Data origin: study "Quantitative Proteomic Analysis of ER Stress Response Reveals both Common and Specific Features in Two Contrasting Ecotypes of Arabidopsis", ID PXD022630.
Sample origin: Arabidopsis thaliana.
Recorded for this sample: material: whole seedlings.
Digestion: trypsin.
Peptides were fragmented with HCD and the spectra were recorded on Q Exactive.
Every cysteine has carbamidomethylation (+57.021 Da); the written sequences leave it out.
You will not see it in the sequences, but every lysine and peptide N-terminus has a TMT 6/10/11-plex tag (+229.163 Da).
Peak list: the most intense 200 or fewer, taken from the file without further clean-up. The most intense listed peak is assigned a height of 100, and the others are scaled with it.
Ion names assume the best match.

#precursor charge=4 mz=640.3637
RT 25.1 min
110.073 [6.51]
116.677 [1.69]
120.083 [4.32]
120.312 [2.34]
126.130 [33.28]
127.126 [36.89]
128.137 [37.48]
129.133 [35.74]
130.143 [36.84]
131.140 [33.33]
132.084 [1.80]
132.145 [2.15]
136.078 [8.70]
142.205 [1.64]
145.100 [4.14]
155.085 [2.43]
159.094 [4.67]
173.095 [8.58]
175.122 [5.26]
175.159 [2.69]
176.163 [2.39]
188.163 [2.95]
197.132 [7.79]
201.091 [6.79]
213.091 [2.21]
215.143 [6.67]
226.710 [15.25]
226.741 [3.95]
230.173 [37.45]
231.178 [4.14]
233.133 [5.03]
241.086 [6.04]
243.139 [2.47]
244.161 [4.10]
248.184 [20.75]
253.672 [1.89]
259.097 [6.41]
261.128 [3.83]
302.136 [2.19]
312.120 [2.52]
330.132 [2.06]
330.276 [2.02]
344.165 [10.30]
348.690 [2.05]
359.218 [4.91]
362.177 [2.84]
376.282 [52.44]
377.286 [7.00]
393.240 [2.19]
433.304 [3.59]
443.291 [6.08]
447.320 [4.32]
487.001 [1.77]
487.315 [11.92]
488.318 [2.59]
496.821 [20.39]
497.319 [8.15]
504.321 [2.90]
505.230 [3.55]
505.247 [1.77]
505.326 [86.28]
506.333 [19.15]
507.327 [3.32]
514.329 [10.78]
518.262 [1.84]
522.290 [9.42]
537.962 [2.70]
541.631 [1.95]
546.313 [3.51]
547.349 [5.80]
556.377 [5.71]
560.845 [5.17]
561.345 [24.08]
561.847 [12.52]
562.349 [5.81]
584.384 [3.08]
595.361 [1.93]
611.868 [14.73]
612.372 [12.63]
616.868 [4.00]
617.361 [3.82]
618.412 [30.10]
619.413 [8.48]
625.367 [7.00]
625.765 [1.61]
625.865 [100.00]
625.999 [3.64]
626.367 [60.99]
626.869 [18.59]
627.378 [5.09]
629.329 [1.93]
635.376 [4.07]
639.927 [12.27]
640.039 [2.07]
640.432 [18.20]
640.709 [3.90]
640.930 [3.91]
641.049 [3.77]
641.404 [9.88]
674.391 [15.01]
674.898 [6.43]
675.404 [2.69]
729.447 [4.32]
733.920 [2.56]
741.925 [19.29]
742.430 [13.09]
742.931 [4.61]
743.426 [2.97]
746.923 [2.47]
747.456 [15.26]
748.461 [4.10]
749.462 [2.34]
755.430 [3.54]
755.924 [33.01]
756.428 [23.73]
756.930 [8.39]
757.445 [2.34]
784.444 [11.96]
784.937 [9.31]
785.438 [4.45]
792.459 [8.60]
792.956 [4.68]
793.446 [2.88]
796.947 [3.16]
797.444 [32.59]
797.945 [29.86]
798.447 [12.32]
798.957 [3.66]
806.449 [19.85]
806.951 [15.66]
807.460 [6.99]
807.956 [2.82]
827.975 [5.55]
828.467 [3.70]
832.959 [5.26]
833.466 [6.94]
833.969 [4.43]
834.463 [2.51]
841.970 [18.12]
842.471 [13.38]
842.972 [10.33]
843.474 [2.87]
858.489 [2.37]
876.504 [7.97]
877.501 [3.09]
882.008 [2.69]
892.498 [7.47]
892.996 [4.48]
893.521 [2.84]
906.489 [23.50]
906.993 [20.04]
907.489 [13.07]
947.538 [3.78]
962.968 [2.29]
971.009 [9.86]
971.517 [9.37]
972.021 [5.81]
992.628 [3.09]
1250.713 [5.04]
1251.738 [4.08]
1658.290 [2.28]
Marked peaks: 376.282: y1 | 505.326: y2 | 618.412: y3 | 747.456: y4 | 876.504: y5 | 947.538: y6 | 359.218: b1 | 635.376: b3 | 992.628: b4 | 496.821: b4++ | 561.345: b5++ | 1250.713: b6 | 625.865: b6++ | 674.391: b7++ | 755.924: b8++ | 806.449: b9++ | 841.970: b10++ | 906.489: b11++ | 971.009: b12++ | 487.315: y2-H2O | 244.161: y2-H2O++ | 729.447: y4-H2O | 858.489: y5-H2O | 617.361: b3-H2O | 746.923: b8-H2O++ | 797.444: b9-H2O++ | 832.959: b10-H2O++ | 145.100: int(TA-CO) | 155.085: int(TA-H2O) | 173.095: int(TA) | 201.091: int(AE) | 215.143: int(EI-CO) | 233.133: int(PY-CO) | 241.086: int(EE-H2O) | 243.139: int(EI) | 259.097: int(EE) | 261.128: int(PY) | 302.136: int(TAE) | 312.120: int(AEE-H2O) | 330.132: int(AEE) | 344.165: int(PYT-H2O) | 362.177: int(PYT) | 136.078: imm Y | 230.173: cleaved tag | 126.130: tag reporter | 127.126: tag reporter | 128.137: tag reporter | 129.133: tag reporter | 130.143: tag reporter | 131.140: tag reporter | 132.145: tag reporter M+1 | 231.178: cleaved tag M+1 | 377.286: y1 M+1 | 488.318: y2-H2O M+1 | 497.319: b4++ M+1 | 506.333: y2 M+1 | 561.847: b5++ M+1 | 562.349: b5++ M+2 | 619.413: y3 M+1 | 626.367: b6++ M+1 | 626.869: b6++ M+2 | 627.378: b6++ M+3 | 674.898: b7++ M+1 | 675.404: b7++ M+2 | 748.461: y4 M+1 | 749.462: y4 M+2 | 756.428: b8++ M+1 | 756.930: b8++ M+2 | 757.445: b8++ M+3 | 797.945: b9-H2O++ M+1 | 798.447: b9-H2O++ M+2 | 798.957: b9-H2O++ M+3 | 806.951: b9++ M+1 | 807.460: b9++ M+2 | 807.956: b9++ M+3 | 833.466: b10-H2O++ M+1 | 833.969: b10-H2O++ M+2 | 834.463: b10-H2O++ M+3 | 842.471: b10++ M+1 | 842.972: b10++ M+2 | 843.474: b10++ M+3 | 877.501: y5 M+1 | 906.993: b11++ M+1 | 907.489: b11++ M+2 | 971.517: b12++ M+1 | 972.021: b12++ M+2
Peptide call: EYLKEEPYTAEEIEK, 99%
Modified residues: only the fixed ones | Elemental formula: C108[13C]12H187N20[15N]3O37 | Calculated mass: 2557.3772 Da | Bonds covered: 13 of 14 | Neutral mass: 2557.426 Da | Residues the ladder does not order: Y2-L3